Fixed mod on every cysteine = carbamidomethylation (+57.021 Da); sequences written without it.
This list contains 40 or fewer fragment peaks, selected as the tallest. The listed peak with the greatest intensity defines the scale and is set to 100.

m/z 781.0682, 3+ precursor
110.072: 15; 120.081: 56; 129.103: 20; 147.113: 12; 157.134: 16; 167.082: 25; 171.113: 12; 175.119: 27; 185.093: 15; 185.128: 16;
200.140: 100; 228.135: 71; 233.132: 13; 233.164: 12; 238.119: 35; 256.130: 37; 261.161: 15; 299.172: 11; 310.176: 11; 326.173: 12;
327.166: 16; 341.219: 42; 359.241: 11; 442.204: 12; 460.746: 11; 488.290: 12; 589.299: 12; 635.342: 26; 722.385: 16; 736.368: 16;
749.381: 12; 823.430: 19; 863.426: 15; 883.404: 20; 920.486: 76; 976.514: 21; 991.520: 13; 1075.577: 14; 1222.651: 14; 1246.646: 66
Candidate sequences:
* LAFQEFM[Oxidation]IVPSAAPTFSEALR (prob. 0.98)
PTMs: oxidation on M7 | Chemical formula: C108H165N25O31S | Error: +0.2 ppm | Intensity explained: 47% | Bond coverage: 11 of 20 | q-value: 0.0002
Peak annotations: 120.081 = imm. F | 157.134 = a2 | 175.119 = y1 | 185.128 = b2 | 238.119 = PSA-H2O internal | 256.130 = PSA internal | 327.166 = PSAA internal | 359.241 = y3 | 460.746 = y8^2 | 589.299 = b5 | 722.385 = y6 | 736.368 = b6 | 823.430 = y7 | 883.404 = b7 | 920.486 = y8 | 991.520 = y9 | 1246.646 = y12

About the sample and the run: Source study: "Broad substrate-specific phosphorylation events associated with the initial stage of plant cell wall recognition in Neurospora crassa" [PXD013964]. Sampled organism(s): Neurospora crassa. Sample details: strain: FGSC 2489; genotype: wild type; medium: Vogel's salts, pre-grown on 2% sucrose; treatment: glucomannodextrins; dose: 2 mM; time: 2 minute; extract: IMAC phosphopeptide enrichment. Enzyme: trypsin. Source instrument: Q Exactive.